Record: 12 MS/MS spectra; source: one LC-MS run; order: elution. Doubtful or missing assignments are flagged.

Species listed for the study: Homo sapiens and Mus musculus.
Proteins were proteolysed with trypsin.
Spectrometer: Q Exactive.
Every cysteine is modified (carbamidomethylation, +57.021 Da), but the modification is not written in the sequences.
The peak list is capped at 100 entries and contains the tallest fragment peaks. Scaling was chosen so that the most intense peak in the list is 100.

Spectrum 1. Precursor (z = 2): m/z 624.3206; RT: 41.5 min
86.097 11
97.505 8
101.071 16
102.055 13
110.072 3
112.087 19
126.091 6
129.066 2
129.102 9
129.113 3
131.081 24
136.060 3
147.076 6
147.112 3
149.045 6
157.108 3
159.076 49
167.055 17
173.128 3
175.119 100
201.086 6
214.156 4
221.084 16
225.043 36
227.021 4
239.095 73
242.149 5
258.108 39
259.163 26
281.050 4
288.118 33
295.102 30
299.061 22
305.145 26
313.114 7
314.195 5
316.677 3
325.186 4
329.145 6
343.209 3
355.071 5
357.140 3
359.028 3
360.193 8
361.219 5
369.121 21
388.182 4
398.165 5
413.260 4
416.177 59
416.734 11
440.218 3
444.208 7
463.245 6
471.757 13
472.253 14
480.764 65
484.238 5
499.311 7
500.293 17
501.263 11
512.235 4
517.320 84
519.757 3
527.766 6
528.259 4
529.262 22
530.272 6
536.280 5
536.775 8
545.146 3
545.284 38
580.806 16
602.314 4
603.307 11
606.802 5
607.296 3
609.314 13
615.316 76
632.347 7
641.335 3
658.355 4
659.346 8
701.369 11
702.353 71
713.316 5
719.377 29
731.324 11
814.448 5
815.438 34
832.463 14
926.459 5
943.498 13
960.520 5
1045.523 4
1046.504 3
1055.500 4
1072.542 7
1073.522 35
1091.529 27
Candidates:
  SAEQISDSVRR 0.99
Elemental formula: C49H86N18O20
Calculated mass: 1246.6266 Da
Taxon: Homo sapiens
Measured neutral mass: 1246.627 Da
Peak labels:
86.097: imm(L/I)
101.071: imm(Q)
102.055: imm(E)
112.087: imm(R-NH3)
129.113: imm(R)
131.081: a2
157.108: y1-H2O
159.076: b2
175.119: y1
201.086: internal-AE
214.156: internal-QI-CO
242.149: internal-QI
258.108: internal-EQ
288.118: b3
314.195: y2-NH3
316.677: y5²⁺
329.145: internal-AEQ
343.209: internal-SVR
360.193: y6²⁺
388.182: a4
398.165: b4-H2O
413.260: y3-NH3
416.177: b4
416.734: y7²⁺
444.208: internal-QISD
471.757: y8-H2O²⁺
472.253: y8-NH3²⁺
480.764: y8²⁺
499.311: y4-H2O
500.293: y4-NH3
501.263: a5
512.235: b5-NH3
517.320: y4
528.259: b10-H2O²⁺
529.262: b5
536.280: y9-H2O²⁺
536.775: y9-NH3²⁺
545.284: y9²⁺
580.806: y10²⁺
615.316: precursor-H2O²⁺
632.347: y5
701.369: y6-H2O
702.353: y6-NH3
713.316: b7-H2O
719.377: y6
731.324: b7
814.448: y7-H2O
815.438: y7-NH3
832.463: y7
943.498: y8-NH3
960.520: y8
1045.523: a10
1055.500: b10-H2O
1072.542: y9-NH3
1073.522: b10

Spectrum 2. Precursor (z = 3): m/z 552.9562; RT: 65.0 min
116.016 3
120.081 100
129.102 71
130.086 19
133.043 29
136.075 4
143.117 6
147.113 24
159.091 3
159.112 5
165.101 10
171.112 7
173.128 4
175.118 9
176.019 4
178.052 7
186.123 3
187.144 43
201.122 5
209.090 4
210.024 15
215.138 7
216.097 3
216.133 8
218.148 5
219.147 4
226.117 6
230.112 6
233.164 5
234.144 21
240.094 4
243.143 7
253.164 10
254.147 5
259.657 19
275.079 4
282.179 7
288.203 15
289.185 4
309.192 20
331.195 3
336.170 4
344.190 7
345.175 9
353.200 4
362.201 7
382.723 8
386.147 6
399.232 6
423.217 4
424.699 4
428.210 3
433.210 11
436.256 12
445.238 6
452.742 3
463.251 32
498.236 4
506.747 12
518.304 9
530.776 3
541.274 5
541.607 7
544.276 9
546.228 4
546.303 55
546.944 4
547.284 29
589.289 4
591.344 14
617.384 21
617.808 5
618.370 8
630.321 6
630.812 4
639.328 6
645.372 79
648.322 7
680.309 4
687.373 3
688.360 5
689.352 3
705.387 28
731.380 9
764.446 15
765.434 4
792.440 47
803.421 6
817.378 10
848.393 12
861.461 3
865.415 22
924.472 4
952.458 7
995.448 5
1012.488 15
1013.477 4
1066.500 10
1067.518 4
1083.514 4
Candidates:
  LREFVFCNKTQSK 0.99
Elemental formula: C73H117N21O21S
Calculated mass: 1655.8454 Da
Taxon: Homo sapiens
Measured neutral mass: 1655.847 Da
Peak labels:
120.081: imm(F)
129.102: y1-H2O
130.086: y1-NH3
133.043: imm(C(cam))
147.113: y1
216.097: internal-QS
216.133: y2-H2O
230.112: internal-TQ
234.144: y2
243.143: internal-NK
253.164: b2-NH3
275.079: internal-CN
344.190: y3-H2O
345.175: y3-NH3
353.200: y6²⁺
362.201: y3
399.232: b3
424.699: y7-NH3²⁺
433.210: y7²⁺
445.238: y4-H2O
463.251: y4
498.236: y8-NH3²⁺
506.747: y8²⁺
518.304: a4
546.303: b4
546.944: precursor-H2O³⁺
547.284: precursor-NH3³⁺
589.289: b9-NH3²⁺
591.344: y5
639.328: b10-H2O²⁺
645.372: b5
648.322: b10²⁺
687.373: y6-H2O
688.360: y6-NH3
705.387: y6
764.446: a6
792.440: b6
848.393: y7-NH3
865.415: y7
924.472: a7
952.458: b7
995.448: y8-NH3
1012.488: y8
1066.500: b8

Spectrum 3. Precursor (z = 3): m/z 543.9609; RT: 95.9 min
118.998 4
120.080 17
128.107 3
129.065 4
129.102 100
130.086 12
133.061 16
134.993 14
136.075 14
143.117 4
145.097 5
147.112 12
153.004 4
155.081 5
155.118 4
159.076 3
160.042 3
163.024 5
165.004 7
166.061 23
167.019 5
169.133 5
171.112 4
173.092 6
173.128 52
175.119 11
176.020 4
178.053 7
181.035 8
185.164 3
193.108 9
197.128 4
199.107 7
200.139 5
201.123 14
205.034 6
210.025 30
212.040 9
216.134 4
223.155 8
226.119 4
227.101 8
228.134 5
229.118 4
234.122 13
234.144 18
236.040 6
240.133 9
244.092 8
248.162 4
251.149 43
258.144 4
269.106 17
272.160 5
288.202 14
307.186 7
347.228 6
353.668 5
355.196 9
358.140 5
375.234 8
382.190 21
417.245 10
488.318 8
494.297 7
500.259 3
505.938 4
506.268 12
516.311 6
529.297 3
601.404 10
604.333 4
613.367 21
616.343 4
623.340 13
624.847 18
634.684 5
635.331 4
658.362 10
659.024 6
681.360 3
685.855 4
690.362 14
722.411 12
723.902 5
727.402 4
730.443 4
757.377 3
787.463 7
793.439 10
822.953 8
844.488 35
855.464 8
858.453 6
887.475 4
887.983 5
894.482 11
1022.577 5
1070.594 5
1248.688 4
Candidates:
  IHMPEKTAVEFLSK 0.99
Elemental formula: C74H120N18O21S
Calculated mass: 1628.8596 Da
Measured neutral mass: 1628.861 Da
Peak labels:
120.080: imm(F)
129.102: y1-H2O
130.086: y1-NH3
147.112: y1
216.134: y2-H2O
223.155: a2
234.144: y2
251.149: b2
272.160: internal-TAV
347.228: y3
355.196: internal-PEK
358.140: internal-MPE
382.190: b3
494.297: y4
506.268: y13³⁺
616.343: y11-NH3²⁺
623.340: y5
624.847: y11²⁺
681.360: y12-H2O²⁺
690.362: y12²⁺
722.411: y6
793.439: y7
894.482: y8
1022.577: y9
1248.688: y11

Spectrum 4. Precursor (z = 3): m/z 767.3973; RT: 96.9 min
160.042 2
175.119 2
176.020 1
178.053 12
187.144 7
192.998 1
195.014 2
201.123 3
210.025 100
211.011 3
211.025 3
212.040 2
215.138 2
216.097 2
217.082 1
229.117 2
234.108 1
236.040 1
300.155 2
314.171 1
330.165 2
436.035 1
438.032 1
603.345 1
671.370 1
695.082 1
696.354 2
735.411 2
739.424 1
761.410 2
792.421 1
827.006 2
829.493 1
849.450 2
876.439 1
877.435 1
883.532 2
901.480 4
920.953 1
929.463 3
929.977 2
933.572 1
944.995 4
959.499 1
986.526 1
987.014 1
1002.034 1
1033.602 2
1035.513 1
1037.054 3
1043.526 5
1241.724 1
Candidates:
  TIDLCNNPMTKEPKLEAAVR 0.90
Elemental formula: C97H166N28O32S2
Calculated mass: 2299.1664 Da
Measured neutral mass: 2299.170 Da
Peak labels:
175.119: y1
187.144: a2
215.138: b2
330.165: b3
735.411: y13²⁺
792.421: y14²⁺
849.450: y15²⁺
883.532: y8
920.953: y16-NH3²⁺
929.463: y16²⁺
1043.526: y18²⁺
1241.724: y11

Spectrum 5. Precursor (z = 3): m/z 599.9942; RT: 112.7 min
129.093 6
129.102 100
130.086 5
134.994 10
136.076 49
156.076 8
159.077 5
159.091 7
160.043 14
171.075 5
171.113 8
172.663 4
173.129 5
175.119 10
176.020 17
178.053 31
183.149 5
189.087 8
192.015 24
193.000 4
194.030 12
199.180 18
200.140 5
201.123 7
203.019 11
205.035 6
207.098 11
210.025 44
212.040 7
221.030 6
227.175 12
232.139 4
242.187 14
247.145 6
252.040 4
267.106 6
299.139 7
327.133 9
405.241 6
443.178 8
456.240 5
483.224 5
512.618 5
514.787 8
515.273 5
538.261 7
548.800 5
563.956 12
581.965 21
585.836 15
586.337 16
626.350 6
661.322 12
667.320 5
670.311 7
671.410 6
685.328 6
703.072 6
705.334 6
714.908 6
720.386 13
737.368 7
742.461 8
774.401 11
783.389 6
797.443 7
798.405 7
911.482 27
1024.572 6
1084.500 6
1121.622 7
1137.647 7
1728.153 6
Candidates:
  ILKPTDENLLKYYTS 0.99
Elemental formula: C83H132N18O26
Calculated mass: 1796.9560 Da
Taxon: Homo sapiens
Measured neutral mass: 1796.961 Da
Peak labels:
136.076: imm(Y)
189.087: y2-H2O
199.180: a2
207.098: y2
227.175: b2
443.178: internal-PTDE
456.240: b8²⁺
661.322: y5
714.908: b12²⁺
774.401: y6
797.443: b7
911.482: b8
1024.572: b9
1137.647: b10

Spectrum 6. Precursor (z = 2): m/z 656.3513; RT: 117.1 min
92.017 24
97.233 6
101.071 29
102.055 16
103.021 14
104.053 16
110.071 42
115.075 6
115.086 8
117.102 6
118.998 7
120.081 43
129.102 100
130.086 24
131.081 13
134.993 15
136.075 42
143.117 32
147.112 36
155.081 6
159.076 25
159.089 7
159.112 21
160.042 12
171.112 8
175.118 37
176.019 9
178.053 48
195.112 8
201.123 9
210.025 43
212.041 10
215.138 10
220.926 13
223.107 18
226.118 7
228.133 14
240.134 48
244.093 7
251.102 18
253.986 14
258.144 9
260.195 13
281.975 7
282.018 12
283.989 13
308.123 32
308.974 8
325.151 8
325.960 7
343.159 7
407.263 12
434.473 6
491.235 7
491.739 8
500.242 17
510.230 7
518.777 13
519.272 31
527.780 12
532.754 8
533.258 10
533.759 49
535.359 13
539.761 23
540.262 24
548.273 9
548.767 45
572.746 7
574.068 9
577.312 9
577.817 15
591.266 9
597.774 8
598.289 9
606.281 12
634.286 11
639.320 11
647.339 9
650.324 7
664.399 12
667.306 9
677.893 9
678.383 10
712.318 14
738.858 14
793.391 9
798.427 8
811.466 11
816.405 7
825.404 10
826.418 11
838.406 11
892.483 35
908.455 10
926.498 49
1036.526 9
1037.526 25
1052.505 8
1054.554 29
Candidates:
  ASVQDFEKFLK 0.99
Elemental formula: C61H94N14O18
Calculated mass: 1310.6871 Da
Taxon: Homo sapiens
Measured neutral mass: 1310.688 Da
Peak labels:
101.071: imm(Q)
102.055: imm(E)
120.081: imm(F)
129.102: y1-H2O
130.086: y1-NH3
131.081: a2
147.112: y1
159.076: b2
240.134: b3-H2O
258.144: b3
260.195: y2
343.159: internal-VQD
407.263: y3
518.777: y8-H2O²⁺
519.272: y8-NH3²⁺
527.780: y8²⁺
535.359: y4
577.312: y9²⁺
647.339: precursor-H2O²⁺
664.399: y5
811.466: y6
926.498: y7
1037.526: y8-NH3
1052.505: b9
1054.554: y8

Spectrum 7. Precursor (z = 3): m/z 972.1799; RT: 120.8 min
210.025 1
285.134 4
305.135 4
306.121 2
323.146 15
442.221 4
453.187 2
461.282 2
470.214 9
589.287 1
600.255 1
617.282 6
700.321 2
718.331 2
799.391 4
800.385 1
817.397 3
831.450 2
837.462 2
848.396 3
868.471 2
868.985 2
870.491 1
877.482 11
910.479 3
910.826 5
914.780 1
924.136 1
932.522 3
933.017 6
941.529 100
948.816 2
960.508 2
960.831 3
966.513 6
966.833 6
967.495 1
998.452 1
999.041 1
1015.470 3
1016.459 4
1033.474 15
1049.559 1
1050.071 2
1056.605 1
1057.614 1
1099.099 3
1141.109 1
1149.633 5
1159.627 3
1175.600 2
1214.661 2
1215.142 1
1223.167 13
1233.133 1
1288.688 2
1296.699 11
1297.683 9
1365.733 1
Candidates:
  ANHFFTVTDPRNILLTNEQLESARK 0.90
Elemental formula: C128H204N38O40
Calculated mass: 2913.5097 Da
Taxon: Homo sapiens
Measured neutral mass: 2913.518 Da
Peak labels:
285.134: internal-HF
305.135: b3-H2O
306.121: b3-NH3
323.146: b3
442.221: a4
453.187: b4-NH3
461.282: y4
470.214: b4
589.287: a5
600.255: b5-NH3
617.282: b5
700.321: b6-H2O
718.331: b6
799.391: b7-H2O
817.397: b7
910.479: y23³⁺
932.522: y16-H2O²⁺
933.017: y16-NH3²⁺
941.529: y16²⁺
960.508: y8
999.041: y17²⁺
1015.470: b9-H2O
1033.474: b9
1049.559: y18²⁺
1099.099: y19²⁺
1141.109: y20-NH3²⁺
1149.633: y20²⁺
1175.600: y10
1223.167: y21²⁺
1288.688: y11
1296.699: y22²⁺

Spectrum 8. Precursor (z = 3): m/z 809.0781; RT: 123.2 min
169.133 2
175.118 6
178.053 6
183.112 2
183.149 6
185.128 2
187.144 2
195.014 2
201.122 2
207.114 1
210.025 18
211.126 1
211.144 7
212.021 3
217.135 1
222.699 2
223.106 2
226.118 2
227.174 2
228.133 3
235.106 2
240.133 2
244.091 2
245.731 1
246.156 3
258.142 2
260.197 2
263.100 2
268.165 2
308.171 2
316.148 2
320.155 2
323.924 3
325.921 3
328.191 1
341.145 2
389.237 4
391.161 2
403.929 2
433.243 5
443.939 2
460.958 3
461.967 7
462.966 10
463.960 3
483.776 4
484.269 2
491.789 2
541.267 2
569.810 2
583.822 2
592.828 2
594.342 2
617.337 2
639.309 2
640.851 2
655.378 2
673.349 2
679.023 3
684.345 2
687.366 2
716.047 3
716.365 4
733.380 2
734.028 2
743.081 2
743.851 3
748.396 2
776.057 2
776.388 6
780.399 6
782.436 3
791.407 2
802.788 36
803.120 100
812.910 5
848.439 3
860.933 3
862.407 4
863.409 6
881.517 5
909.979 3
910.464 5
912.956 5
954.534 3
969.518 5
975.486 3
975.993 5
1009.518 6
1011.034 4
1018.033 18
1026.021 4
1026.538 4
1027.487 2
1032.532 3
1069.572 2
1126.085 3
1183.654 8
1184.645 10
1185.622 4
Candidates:
  FDQPLEASTWLKNFKTTNER 0.90
Elemental formula: C109H165N29O34
Calculated mass: 2424.2074 Da
Measured neutral mass: 2424.212 Da
Peak labels:
175.118: y1
235.106: a2
263.100: b2
391.161: b3
617.337: y10-NH3²⁺
679.023: y17³⁺
748.396: y6
812.910: y13²⁺
848.439: y14²⁺
912.956: y15²⁺
969.518: y16²⁺
1009.518: y8
1018.033: y17²⁺

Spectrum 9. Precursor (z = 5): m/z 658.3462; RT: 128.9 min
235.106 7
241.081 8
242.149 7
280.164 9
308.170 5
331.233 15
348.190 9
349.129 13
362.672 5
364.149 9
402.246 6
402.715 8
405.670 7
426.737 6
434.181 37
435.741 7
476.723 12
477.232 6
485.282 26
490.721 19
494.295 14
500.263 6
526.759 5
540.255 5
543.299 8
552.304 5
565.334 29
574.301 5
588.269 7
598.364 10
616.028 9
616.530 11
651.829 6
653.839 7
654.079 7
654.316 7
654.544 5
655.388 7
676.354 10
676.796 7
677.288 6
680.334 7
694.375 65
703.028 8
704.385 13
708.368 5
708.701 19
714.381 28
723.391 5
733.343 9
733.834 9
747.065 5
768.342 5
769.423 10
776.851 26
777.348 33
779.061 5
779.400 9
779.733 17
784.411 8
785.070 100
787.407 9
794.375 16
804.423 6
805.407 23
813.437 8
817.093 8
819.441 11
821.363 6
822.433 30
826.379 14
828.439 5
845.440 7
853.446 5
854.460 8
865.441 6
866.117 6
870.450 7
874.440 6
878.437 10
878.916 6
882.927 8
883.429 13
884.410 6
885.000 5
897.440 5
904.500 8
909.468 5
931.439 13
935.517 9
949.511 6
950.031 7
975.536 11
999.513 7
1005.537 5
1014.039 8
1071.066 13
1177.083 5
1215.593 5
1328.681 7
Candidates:
  IRSQIGNTESELKKLAEENPDLQEAYIAK 0.99
Elemental formula: C142H235N39O50
Calculated mass: 3286.7045 Da
Measured neutral mass: 3286.695 Da
Peak labels:
235.106: internal-AY
242.149: internal-QI
331.233: y3
348.190: internal-AYI
364.149: internal-EAY
402.715: y7-H2O²⁺
426.737: b8-H2O²⁺
435.741: b8²⁺
477.232: internal-EAYI
485.282: b4
494.295: y4
500.263: b9²⁺
565.334: y5
574.301: y10²⁺
598.364: b5
655.388: b6
676.354: b18³⁺
694.375: y6
714.381: b19³⁺
769.423: b7
784.411: b14-NH3²⁺
785.070: b21³⁺
804.423: y7-H2O
805.407: y7-NH3
822.433: y7
853.446: b8-NH3
865.441: b23³⁺
878.437: y23³⁺
885.000: b16²⁺
897.440: y24³⁺
935.517: y8
949.511: b17²⁺
999.513: b9
1005.537: b18-NH3²⁺
1014.039: b18²⁺
1071.066: b19²⁺
1177.083: b21²⁺
1215.593: b11
1328.681: b12

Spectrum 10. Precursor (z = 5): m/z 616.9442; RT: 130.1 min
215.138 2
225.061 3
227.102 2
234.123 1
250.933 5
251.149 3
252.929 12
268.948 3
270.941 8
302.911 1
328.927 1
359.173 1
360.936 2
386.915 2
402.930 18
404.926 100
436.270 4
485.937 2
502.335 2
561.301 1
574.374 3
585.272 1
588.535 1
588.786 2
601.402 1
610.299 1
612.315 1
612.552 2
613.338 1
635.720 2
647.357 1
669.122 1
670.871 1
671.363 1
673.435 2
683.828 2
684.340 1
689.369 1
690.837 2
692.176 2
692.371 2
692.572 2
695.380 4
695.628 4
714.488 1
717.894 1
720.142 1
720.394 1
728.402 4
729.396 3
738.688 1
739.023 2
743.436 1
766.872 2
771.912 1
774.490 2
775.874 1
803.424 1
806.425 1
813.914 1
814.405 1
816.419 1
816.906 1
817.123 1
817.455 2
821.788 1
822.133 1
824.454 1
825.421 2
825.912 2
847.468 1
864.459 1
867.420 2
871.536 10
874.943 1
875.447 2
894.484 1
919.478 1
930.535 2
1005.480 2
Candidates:
  GFTAAGILSAHKIIASSPEMNLPTVSALRK 0.60
Measured neutral mass: 3079.685 Da
Peak labels:
359.173: b4-H2O
436.270: y8²⁺
485.937: y13³⁺
574.374: y5
613.338: precursor-H2O⁵⁺
670.871: y12-H2O²⁺
671.363: y12-NH3²⁺
673.435: y6
728.402: y13²⁺
771.912: y14²⁺
774.490: y7
803.424: b24³⁺
806.425: y15-H2O²⁺
821.788: y23³⁺
871.536: y8

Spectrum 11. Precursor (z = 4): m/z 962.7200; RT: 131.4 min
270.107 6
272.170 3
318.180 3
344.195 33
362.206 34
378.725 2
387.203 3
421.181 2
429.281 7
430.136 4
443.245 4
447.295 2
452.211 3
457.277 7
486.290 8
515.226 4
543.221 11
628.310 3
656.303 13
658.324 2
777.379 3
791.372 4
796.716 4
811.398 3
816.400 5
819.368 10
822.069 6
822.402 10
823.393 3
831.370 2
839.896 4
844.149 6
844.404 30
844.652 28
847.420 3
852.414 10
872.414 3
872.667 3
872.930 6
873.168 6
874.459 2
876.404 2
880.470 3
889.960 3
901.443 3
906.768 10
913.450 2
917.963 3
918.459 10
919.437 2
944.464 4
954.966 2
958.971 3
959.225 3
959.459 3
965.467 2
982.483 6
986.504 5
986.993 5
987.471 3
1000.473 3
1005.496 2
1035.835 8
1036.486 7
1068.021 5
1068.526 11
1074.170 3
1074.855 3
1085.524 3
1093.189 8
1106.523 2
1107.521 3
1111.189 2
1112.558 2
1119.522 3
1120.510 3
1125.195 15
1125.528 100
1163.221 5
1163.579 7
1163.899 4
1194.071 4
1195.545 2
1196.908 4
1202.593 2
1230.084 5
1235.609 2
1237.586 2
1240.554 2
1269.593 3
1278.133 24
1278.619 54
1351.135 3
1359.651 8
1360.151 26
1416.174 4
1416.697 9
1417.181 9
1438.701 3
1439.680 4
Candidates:
  IFTLPGDCLIYPAHDYHGFTVSTVEEERTLNPR 0.90
Elemental formula: C173H259N45O53S
Calculated mass: 3846.8676 Da
Taxon: Homo sapiens
Measured neutral mass: 3846.851 Da
Peak labels:
270.107: internal-PGD
272.170: y2
344.195: b3-H2O
362.206: b3
378.725: y6²⁺
387.203: internal-CLI
421.181: internal-PAHD
430.136: internal-PGDC
443.245: y7²⁺
457.277: b4-H2O
543.221: internal-PGDCL
656.303: internal-PGDCLI
852.414: y22³⁺
872.414: y30⁴⁺
872.667: y30⁴⁺ isotope
906.768: y23³⁺
917.963: y16²⁺
944.464: y24³⁺
986.504: y17²⁺
1068.021: y18²⁺
1068.526: y18²⁺ isotope
1112.558: b10-H2O
1125.195: y29³⁺
1125.528: y19²⁺
1194.071: y20²⁺
1269.593: y22-NH3²⁺
1278.133: y22²⁺
1351.135: y23-NH3²⁺
1359.651: y23²⁺
1416.174: y24²⁺

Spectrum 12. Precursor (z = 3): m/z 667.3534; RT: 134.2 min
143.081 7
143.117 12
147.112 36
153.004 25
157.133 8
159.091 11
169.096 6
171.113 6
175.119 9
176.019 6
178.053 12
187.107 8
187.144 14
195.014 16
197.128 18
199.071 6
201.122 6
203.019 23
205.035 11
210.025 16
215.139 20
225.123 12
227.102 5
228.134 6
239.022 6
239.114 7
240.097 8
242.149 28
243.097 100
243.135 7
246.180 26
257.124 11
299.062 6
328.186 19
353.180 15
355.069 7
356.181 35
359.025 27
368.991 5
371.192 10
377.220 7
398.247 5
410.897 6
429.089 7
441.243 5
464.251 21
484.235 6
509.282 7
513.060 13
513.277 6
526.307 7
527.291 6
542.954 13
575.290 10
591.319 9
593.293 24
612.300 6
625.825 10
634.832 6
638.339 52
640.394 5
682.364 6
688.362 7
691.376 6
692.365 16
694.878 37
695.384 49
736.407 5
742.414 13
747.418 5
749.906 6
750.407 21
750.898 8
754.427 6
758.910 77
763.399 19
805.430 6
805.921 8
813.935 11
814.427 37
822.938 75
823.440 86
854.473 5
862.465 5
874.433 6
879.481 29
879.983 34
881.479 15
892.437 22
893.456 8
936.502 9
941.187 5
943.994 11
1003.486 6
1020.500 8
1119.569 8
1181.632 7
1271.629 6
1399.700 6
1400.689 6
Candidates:
  [+42.0106]-AELQQLRVQEAVESMVK 0.99
Elemental formula: C85H146N24O29S
Calculated mass: 1999.0408 Da
Taxon: Homo sapiens
Measured neutral mass: 1999.038 Da
Peak labels:
143.117: internal-AV-CO
147.112: y1
171.113: internal-AV
215.139: internal-EL-CO
225.123: internal-EL-H2O
228.134: internal-VQ
242.149: internal-LQ
243.097: b2
243.135: internal-EL
246.180: y2
257.124: internal-QQ
328.186: a3
353.180: internal-ELQ-H2O
356.181: b3
371.192: internal-ELQ
377.220: y3
398.247: internal-QLR
441.243: b7²⁺
464.251: y4
484.235: b4
513.277: internal-RVQE
526.307: internal-QQLR
575.290: y5-H2O
593.293: y5
612.300: b5
638.339: y11²⁺
692.365: y6
694.878: y12²⁺
695.384: b12-H2O²⁺
749.906: y13-H2O²⁺
758.910: y13²⁺
763.399: y7
813.935: y14-H2O²⁺
814.427: y14-NH3²⁺
822.938: y14²⁺
823.440: y14²⁺ isotope
874.433: y8-H2O
879.481: y15²⁺
879.983: y15²⁺ isotope
881.479: b7
892.437: y8
943.994: y16²⁺
1020.500: y9
1119.569: y10